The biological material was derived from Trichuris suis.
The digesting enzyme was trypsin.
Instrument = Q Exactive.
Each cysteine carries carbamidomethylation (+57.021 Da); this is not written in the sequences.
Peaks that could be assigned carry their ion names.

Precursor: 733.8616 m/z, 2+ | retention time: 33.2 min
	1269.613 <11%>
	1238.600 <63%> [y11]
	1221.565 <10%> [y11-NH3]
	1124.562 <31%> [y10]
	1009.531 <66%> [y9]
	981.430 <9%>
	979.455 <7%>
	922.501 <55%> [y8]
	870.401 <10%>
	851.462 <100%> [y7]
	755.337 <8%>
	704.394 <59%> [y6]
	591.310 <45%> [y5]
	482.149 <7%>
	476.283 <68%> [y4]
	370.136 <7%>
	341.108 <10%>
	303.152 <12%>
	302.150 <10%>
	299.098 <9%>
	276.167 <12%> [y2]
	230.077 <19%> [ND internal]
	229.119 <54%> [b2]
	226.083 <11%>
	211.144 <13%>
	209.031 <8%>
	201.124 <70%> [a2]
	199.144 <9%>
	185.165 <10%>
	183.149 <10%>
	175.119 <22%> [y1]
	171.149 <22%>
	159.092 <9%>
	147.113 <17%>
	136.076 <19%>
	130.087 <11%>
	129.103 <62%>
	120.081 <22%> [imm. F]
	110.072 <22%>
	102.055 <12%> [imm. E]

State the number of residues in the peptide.
It has 13 residues.

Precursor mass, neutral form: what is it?
M = (m/z − 1.00728) × 2 = 1465.709 Da.

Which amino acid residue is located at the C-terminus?
Arginine, i.e. R.

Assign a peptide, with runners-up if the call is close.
{"VENDSAFLDSITR": "99%"}

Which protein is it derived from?
Inositol-polyphosphate 5-phosphatase (M513_04787, A0A085MAJ9), residues 56 to 68.

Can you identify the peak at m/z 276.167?
The peak at m/z 276.167 belongs to y2, i.e. the last 2 residues (TR), charge 1+.

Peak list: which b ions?
b2.

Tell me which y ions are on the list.
y1, y2, y4, y5, y6, y7, y8, y9, y10 and y11.